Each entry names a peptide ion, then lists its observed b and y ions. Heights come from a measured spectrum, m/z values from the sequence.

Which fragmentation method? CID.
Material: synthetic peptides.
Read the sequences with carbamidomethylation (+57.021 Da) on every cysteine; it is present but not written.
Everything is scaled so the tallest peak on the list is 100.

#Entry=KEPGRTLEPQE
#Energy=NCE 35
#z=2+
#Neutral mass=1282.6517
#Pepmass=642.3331
1008.547 [100] (b9)
1026.521 [57] (y9)
276.119 [32] (y2)
258.145 [31] (b2)
911.495 [31] (b8)
513.764 [21] (y9++)
373.172 [20] (y3)
568.807 [20] (b10++)
1155.564 [13] (y10)
502.214 [6] (y4)
578.286 [6] (y10++)
615.298 [6] (y5)
504.777 [4] (b9++)
782.452 [4] (b7)
355.198 [2] (b3)
391.730 [2] (b7++)
456.251 [1] (b8++)
//

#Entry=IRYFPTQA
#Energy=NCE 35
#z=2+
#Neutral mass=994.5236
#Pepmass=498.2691
453.745 [100] (b7++)
580.324 [30] (b4)
416.214 [26] (y4)
778.425 [12] (b6)
218.114 [6] (y2)
389.716 [4] (b6++)
726.346 [3] (y6)
270.192 [2] (b2)
319.161 [2] (y3)
433.256 [2] (b3)
677.377 [2] (b5)
563.282 [1] (y5)
906.483 [1] (b7)
//

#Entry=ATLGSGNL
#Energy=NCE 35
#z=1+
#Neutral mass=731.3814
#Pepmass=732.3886
560.304 [100] (y6)
601.294 [50] (b7)
447.220 [39] (y5)
430.230 [28] (b5)
487.251 [11] (b6)
661.352 [11] (y7)
390.198 [10] (y4)
343.198 [3] (b4)
246.145 [2] (y2)
286.176 [2] (b3)
303.166 [2] (y3)
//

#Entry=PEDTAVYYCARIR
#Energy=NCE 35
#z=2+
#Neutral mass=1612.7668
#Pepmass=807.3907
636.830 [100] (y10++)
694.343 [57] (y11++)
776.346 [25] (b7)
342.130 [15] (b3)
758.864 [10] (y12++)
1001.499 [9] (y7)
1439.662 [8] (b12)
613.283 [7] (b6)
288.203 [6] (y2)
550.787 [6] (y8++)
838.435 [6] (y6)
586.306 [5] (y9++)
675.372 [5] (y5)
1100.567 [5] (y8)
1326.578 [5] (b11)
514.214 [4] (b5)
720.335 [4] (b12++)
419.721 [3] (y6++)
443.177 [3] (b4)
515.341 [3] (y4)
1099.440 [3] (b9)
227.103 [2] (b2)
444.304 [2] (y3)
663.793 [2] (b11++)
939.409 [2] (b8)
1387.679 [2] (y11)
//

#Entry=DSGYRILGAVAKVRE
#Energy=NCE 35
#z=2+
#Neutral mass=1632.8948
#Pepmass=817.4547
759.941 [100] (y14++)
743.928 [10] (b14++)
1055.657 [5] (y10)
829.489 [4] (y8)
942.573 [4] (y9)
665.878 [3] (b13++)
1103.584 [3] (b11)
579.252 [2] (b5)
687.914 [2] (y12++)
716.425 [2] (y13++)
1032.547 [2] (b10)
602.362 [1] (y5)
701.430 [1] (y6)
772.468 [1] (y7)
1231.679 [1] (b12)
//

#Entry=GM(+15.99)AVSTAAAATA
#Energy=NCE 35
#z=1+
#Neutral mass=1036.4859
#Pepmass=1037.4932
948.445 [100] (b11)
847.398 [78] (b10)
776.361 [64] (b9)
705.324 [34] (b8)
634.286 [12] (b7)
375.170 [3] (b4)
563.249 [2] (b6)
762.399 [2] (y9)
980.472 [2] (y11)
//

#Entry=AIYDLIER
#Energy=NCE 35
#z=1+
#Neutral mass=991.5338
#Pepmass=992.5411
530.330 [100] (y4)
576.303 [17] (b5)
463.219 [15] (b4)
645.357 [6] (y5)
417.246 [5] (y3)
689.387 [5] (b6)
808.420 [3] (y6)
818.429 [2] (b7)
921.504 [2] (y7)
//